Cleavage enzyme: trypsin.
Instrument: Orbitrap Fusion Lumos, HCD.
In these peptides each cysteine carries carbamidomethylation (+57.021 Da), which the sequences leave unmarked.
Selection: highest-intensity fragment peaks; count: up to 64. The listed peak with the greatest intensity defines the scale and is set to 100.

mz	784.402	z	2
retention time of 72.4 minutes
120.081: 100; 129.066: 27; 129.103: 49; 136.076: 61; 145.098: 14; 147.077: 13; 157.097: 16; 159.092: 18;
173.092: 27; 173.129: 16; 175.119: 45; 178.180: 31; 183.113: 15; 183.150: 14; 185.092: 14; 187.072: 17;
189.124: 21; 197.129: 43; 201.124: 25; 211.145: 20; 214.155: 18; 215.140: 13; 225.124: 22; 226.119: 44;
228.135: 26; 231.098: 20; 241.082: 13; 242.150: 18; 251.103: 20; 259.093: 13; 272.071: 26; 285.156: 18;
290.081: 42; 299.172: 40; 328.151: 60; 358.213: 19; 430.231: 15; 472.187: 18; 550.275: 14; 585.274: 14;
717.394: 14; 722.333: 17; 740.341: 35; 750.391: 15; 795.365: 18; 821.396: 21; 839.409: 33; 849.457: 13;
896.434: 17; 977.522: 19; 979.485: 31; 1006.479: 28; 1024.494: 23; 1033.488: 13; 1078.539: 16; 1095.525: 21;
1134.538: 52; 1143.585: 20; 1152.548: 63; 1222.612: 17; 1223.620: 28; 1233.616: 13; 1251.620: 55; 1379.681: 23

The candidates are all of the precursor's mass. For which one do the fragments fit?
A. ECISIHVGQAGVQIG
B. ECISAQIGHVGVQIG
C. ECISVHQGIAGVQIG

Candidate A.

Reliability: firm
What each peak is: b11 1152.55, b12 1251.62, b11-18 1134.54, b2 290.08, y3-18 299.17, b6 740.34, b7 839.41, a12 1223.62, b9-18 1006.48, b2-18 272.07, internal AGV 228.14, b13 1379.68, b9 1024.49, b10 1095.53, y2 189.12, b7-18 821.40, b4-18 472.19, internal VGQ 285.16, b6-18 722.33, b8 896.43, b5-18 585.27, b12-18 1233.62